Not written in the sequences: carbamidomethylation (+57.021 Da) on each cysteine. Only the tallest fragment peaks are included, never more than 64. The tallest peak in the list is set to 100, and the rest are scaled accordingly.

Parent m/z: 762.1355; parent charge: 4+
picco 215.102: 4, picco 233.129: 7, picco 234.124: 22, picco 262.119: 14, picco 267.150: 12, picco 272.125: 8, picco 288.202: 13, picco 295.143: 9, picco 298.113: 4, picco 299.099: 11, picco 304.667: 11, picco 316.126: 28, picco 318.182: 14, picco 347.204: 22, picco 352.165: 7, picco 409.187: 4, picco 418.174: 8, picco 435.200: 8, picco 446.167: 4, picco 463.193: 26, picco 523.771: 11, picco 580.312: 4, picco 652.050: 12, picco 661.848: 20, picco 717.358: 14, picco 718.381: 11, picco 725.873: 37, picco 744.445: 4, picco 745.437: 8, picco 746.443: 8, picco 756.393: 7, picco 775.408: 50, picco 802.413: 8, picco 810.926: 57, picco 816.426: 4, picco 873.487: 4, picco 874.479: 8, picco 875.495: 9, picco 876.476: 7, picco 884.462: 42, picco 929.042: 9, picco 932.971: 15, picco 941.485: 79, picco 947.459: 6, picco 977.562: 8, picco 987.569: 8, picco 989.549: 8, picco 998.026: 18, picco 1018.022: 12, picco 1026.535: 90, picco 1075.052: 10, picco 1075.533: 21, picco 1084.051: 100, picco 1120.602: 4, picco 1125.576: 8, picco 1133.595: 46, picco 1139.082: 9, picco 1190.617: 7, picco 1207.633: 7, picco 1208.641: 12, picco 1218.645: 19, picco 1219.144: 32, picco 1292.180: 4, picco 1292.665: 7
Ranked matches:
#1 NSNFFGLVDGLNFAVQYLGKNERDTAR (99%)
Mods: none | Chemical formula: C135H205N39O42 | Error: +0.8 ppm | Matched intensity: 81% | Residues the ladder does not order: N1-N3, G6-L7, G19-R23, T25-R27
Peaks accounted for: VD internal at 215.102; NF-CO internal at 234.124; NF internal at 262.119; FF-CO internal at 267.150; VDG internal at 272.125; FF internal at 295.143; b3-H2O+ at 298.113; b3-NH3+ at 299.099; b3+ at 316.126; FGL internal at 318.182; y3+ at 347.204; FFG internal at 352.165; NFF internal at 409.187; a4+ at 435.200; b4-NH3+ at 446.167; b4+ at 463.193; y9++ at 523.771; y10++ at 580.312; y11++ at 661.848; y12-NH3++ at 717.358; y12++ at 725.873; y13++ at 775.408; y14-NH3++ at 802.413; y14++ at 810.926; y15++ at 884.462; y16-NH3++ at 932.971; y16++ at 941.485; y17++ at 998.026; y18-NH3++ at 1018.022; y18++ at 1026.535; y19-H2O++ at 1075.052; y19-NH3++ at 1075.533; y19++ at 1084.051; y20++ at 1133.595; y22++ at 1218.645; y22++ M+1 at 1219.144; y23++ at 1292.180; b23++ at 1292.665

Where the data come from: Digested with trypsin. Run on Q Exactive, fragmented with HCD.